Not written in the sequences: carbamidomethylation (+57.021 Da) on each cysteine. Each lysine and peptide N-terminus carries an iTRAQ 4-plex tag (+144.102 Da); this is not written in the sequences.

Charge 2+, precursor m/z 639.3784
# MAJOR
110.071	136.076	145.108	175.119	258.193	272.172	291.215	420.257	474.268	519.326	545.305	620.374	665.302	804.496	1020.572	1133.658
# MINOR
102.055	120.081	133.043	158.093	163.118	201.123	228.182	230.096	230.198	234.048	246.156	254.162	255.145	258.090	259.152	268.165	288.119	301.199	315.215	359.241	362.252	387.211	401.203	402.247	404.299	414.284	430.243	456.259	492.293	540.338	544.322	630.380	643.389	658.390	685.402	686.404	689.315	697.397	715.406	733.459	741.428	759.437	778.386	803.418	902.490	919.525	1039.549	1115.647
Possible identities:
* LTDALTVEK | 99%
Mods: only the fixed ones
Calculated monoisotopic mass: 1276.7482 Da
Error: -4.7 ppm
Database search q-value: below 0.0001
Protein match: Cilia- and flagella- associated protein 210 (Cfap210, A0JLY1)
Protein positions: 453-461
Fragment matches:
- 291.22: y1
- 474.27: b3
- 145.11: whole tag
- 420.26: y2
- 545.31: b4
- 620.37: y4
- 519.33: y3
- 804.50: y6
- 1020.57: y8
- 258.19: b1
- 741.43: b6-H2O
- 733.46: y5
- 402.25: y2-H2O
- 658.39: b5
- 230.20: a1
- 902.49: y7-NH3
- 919.53: y7
- 359.24: b2
- 288.12: internal TDA
- 401.20: internal TDAL
- 630.38: parent-H2O++
- 759.44: b6
- 456.26: b3-H2O
- 201.12: internal TV
- 102.06: imm(E)

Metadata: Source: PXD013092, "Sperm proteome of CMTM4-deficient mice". The sample material stems from Mus musculus. Conditions of this sample: material: sperm; itraq mix: Cmtm4 knockout and wild type. The sample was digested using trypsin. Acquisition was done on Q Exactive.